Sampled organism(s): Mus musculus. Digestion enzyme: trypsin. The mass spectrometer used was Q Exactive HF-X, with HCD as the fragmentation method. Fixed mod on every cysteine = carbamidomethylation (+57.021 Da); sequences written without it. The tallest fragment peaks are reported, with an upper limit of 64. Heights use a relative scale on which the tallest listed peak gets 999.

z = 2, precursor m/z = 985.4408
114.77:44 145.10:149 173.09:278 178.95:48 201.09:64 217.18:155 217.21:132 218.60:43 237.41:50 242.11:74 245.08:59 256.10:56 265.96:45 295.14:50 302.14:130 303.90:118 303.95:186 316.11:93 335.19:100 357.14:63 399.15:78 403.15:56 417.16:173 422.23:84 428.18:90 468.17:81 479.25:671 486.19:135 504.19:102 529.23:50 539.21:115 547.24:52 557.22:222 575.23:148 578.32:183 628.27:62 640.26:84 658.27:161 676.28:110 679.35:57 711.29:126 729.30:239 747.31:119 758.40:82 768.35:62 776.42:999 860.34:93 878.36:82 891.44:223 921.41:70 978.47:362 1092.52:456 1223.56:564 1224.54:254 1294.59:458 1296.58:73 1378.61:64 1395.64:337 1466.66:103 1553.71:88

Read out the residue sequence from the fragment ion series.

The precursor's neutral mass is 1968.867 Da, given m/z 985.4408 and charge 2+.

y series read C-terminus first; origin at water plus a proton (19.018):
y? 335.19: +316.17 = residues not identified by this step
y? 422.23: +87.04 = S
y? 479.25: +57.02 = G
y? 578.32: +99.07 = V
y? 679.35: +101.03 = T
y? 776.42: +97.07 = P
y? 891.44: +115.02 = D
y? 978.47: +87.03 = S
y? 1092.52: +114.05 = N
y? 1223.56: +131.04 = M
y? 1294.59: +71.03 = A
y? 1395.64: +101.05 = T
y? 1466.66: +71.02 = A
y? 1553.71: +87.05 = S
Final y -> MH+: 416.16 = residues not identified by this step

Stepping through the b ions from the N-terminus, beginning from a proton (1.007):
b2 173.09: +172.08 = a gap (could be A + T, in either order)
b3 302.14: +129.05 = E
b4 417.16: +115.02 = D
b5 504.19: +87.03 = S
b6 575.23: +71.04 = A
b7 676.28: +101.05 = T
b8 747.31: +71.03 = A
b9 878.36: +131.05 = M

What the steps support is [172.08 Da]EDSATAMNSDPTVGS[316.17 Da]; they leave the rest open.

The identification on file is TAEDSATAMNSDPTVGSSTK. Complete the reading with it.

172.08 = TA (calculated 172.085)
316.17 = STK (calculated 316.175)
Calculated mass 1968.858 Da; observed 1968.867 Da.

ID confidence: 0.99
Fragment matches:
776.42 y8
479.25 y5
1223.56 y12
1294.59 y13
1092.52 y11
978.47 y10
1395.64 y14
173.09 b2
729.30 b8-H2O
891.44 y9
557.22 b6-H2O
578.32 y6
417.16 b4
658.27 b7-H2O
145.10 a2
575.23 b6
486.19 b5-H2O
302.14 b3
747.31 b8
676.28 b7
1466.66 y15
504.19 b5
335.19 y3
316.11 int(AED)
860.34 b9-H2O
1553.71 y16
422.23 y4
878.36 b9
758.40 y8-H2O
399.15 b4-H2O
1378.61 y14-NH3
201.09 int(AE)
768.35 y16-H2O(2+)
245.08 int(ED)
679.35 y7
403.15 int(AEDS)
547.24 a6